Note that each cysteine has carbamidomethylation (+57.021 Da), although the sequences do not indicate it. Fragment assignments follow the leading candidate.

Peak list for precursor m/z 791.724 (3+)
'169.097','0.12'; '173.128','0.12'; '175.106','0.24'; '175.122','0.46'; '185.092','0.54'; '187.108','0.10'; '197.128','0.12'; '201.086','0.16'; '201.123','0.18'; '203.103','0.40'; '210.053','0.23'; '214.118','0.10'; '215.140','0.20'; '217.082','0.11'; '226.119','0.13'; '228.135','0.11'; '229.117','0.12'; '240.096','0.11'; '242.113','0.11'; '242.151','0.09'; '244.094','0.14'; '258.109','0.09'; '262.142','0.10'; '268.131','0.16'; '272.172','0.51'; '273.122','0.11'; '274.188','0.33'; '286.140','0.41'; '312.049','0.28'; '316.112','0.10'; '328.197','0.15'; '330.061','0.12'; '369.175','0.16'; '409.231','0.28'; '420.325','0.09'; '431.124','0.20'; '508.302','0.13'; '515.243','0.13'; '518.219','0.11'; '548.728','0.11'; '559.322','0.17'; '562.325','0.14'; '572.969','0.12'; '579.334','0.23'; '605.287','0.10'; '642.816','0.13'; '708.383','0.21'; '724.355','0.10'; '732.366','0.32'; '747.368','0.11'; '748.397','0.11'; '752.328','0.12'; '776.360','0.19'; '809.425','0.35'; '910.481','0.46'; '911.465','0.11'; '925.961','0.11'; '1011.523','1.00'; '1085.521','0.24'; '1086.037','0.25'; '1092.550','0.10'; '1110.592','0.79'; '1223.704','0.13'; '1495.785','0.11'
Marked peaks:
- y1 +R, 175.122
- y2 +P, 272.172
- y3 +H, 409.231
- y4 +V, 508.302
- y5 +A, 579.334
- y6 +E, 708.383
- y7 +T, 809.425
- y8 +T, 910.481
- y9 +T, 1011.523
- y10 +V, 1110.592
- y14, 1495.785
- y14 2+, 748.397
- y20 2+, 1086.037
- y20 3+, 724.355
- b2 +TT, 203.103
- y17-NH3 2+, 925.961
- b2-H2O, 185.092
- b3-H2O, 286.140
- a2, 175.106
- int(VT-CO), 173.128
- int(TI-H2O), 197.128
- int(EA), 201.086
- int(VT), 201.123
- int(TI), 215.140
- int(TD), 217.082
- int(EQ-H2O), 240.096
- int(EQ), 258.109
Candidates, best first:
1. TTTTTDEQGNTIVTTTEAVHPR 99%
Modified residues: none
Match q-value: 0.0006
Taxon: Caenorhabditis elegans
Stretches of unproven order: T3-Q8, G9-I12

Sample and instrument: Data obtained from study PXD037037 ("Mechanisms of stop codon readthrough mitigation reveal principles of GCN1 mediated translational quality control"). Organisms in this study: Caenorhabditis elegans and Homo sapiens. enzyme=trypsin. The fragmentation method was HCD, and the measurements were made on Q Exactive HF.